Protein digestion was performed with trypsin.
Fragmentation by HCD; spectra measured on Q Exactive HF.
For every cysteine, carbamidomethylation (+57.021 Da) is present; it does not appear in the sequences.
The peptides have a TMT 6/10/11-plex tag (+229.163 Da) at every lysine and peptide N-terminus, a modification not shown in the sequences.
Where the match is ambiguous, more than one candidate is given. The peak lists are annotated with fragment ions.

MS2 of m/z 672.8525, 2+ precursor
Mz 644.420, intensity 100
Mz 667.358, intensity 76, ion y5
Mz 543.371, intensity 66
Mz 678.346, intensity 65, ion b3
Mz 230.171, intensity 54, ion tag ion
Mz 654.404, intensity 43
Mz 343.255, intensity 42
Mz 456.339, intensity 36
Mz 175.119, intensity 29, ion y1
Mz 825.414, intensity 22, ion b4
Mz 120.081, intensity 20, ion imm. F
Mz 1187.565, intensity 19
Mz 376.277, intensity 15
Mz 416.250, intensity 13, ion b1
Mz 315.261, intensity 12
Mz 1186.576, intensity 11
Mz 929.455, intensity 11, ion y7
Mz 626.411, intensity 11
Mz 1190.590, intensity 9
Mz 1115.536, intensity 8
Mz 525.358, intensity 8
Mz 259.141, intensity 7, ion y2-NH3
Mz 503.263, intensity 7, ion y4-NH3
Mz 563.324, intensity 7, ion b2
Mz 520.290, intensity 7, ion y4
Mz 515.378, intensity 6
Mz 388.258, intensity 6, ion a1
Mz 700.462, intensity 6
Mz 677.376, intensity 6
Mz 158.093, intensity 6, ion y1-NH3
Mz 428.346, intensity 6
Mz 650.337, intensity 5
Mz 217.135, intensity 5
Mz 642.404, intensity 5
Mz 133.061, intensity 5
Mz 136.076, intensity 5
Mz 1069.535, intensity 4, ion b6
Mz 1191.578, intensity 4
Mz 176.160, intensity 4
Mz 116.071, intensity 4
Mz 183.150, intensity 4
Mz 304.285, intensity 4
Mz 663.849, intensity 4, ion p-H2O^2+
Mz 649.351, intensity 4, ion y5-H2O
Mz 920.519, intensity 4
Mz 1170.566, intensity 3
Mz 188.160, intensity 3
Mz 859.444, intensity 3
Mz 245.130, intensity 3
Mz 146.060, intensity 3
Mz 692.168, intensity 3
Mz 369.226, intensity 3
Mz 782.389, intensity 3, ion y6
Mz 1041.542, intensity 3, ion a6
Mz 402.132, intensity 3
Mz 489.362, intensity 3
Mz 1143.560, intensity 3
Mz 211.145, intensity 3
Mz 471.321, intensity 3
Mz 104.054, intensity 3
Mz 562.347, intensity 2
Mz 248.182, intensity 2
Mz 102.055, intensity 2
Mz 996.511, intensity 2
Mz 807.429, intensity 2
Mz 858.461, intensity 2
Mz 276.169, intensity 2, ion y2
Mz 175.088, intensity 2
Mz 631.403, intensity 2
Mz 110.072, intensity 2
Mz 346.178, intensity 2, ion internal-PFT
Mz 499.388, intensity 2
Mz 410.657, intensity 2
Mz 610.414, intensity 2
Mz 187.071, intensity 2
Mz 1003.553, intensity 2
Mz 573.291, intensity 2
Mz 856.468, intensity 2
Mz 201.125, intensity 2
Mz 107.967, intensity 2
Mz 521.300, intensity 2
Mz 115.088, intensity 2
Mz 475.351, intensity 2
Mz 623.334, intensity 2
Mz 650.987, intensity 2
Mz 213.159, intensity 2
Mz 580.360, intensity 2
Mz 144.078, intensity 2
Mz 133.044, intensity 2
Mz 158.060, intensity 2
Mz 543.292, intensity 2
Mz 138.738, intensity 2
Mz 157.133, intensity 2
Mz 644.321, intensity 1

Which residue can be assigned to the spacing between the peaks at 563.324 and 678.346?
A gap of 115.022 fits aspartate (D), residue mass 115.027.

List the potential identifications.
WFDFPFTR
Chance of being right: 0.99